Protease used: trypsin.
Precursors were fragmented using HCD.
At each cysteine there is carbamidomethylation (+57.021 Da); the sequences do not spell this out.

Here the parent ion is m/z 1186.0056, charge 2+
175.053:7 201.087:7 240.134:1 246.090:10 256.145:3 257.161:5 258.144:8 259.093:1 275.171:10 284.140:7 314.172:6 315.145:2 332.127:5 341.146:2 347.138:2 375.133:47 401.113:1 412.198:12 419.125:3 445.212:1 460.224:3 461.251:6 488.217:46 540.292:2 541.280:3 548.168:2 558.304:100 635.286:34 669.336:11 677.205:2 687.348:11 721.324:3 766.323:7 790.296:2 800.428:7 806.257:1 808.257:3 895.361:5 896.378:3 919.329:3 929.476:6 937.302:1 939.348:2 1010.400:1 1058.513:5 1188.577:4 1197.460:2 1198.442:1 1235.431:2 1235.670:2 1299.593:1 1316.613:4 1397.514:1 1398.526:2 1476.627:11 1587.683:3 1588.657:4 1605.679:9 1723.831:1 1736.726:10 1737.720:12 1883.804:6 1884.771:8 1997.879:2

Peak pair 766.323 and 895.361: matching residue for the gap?
Difference 129.038, in line with glutamate (E) (residue mass 129.043).

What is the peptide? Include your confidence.
1. (carb)-MAELFMECEEEELEPWQK 99%

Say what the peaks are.
175.053 → b1
201.087 → int AE
246.090 → b2
256.145 → int PW-CO
257.161 → y2-H2O
258.144 → y2-NH3
259.093 → int EE
275.171 → y2
284.140 → int PW
314.172 → int AEL
315.145 → int WQ
347.138 → a3
375.133 → b3
401.113 → int ECE-H2O
412.198 → int PWQ
419.125 → int ECE
460.224 → a4
461.251 → y3
488.217 → b4
540.292 → y4-H2O
541.280 → y4-NH3
548.168 → int ECEE
558.304 → y4
635.286 → b5
669.336 → y5-H2O
687.348 → y5
766.323 → b6
800.428 → y6
895.361 → b7
929.476 → y7
1058.513 → y8
1316.613 → y10
1476.627 → y11
1587.683 → y12-H2O
1588.657 → y12-NH3
1605.679 → y12
1736.726 → y13
1737.720 → y13 13C
1883.804 → y14

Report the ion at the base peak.
The peak at m/z 558.304 is the ion y4, which here means the last 4 residues (PWQK), charge 1+.

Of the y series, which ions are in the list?
y2, y3, y4, y5, y6, y7, y8, y10, y11, y12, y13 and y14.

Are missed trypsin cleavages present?
Zero missed sites.